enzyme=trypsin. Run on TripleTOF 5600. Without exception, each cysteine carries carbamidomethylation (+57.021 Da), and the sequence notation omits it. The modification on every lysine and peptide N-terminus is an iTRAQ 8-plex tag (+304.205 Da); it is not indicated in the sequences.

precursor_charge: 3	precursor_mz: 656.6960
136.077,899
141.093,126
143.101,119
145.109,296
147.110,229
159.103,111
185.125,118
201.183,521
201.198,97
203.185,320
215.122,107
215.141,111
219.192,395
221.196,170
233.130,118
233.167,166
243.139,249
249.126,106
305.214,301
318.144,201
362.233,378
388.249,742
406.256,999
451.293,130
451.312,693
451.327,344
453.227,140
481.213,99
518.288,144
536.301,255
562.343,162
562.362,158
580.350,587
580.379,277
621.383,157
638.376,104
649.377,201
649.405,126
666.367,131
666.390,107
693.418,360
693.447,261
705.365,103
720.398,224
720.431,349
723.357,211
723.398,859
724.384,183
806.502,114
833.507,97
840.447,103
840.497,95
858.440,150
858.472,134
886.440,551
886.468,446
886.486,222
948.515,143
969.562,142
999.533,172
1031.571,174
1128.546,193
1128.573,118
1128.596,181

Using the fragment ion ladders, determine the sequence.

From precursor m/z 656.6960 and charge 3+, the neutral mass comes to 1967.066 Da.

From the C-terminus, the y series, with water plus one proton (19.018) as its origin:
y1 451.312: +432.294 = K(+304.21)
y2 580.350: +129.038 = E
y3 693.447: +113.097 = L/I
y4 840.497: +147.050 = F
From the last y ion up to MH+: 1127.58 = an unresolved gap

Reading the b ions from the N-terminus, with a proton (1.007) as the start:
b1 406.256: +405.249 = T with the terminal +304.21
b3 666.367: +260.111 = perhaps L/I + M(+15.99), or P + Y (order unknown)
b4 723.398: +57.031 = G
b5 886.468: +163.070 = Y
b6 999.533: +113.065 = L/I

From b 999.533, y 840.497 and the neutral mass: 129.05 = E

What the steps support is T<260.111>GYLEFLEK; they leave the rest open. Read L as L or I.

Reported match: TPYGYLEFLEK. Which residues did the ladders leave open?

260.111 = PY (calculated 260.116)
The whole peptide comes to 1967.087 Da, against 1967.066 measured.

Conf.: 99%
Assignments: y1 451.312, y2 580.350, y3 693.447, y4 840.497, y5 969.562, b1 406.256, b3 666.367, b4 723.398, b5 886.468, b6 999.533, b7 1128.596, y2-H2O 562.343, y9-H2O++ 724.384, a3 638.376, internal-PYG 318.144, imm(Y) 136.077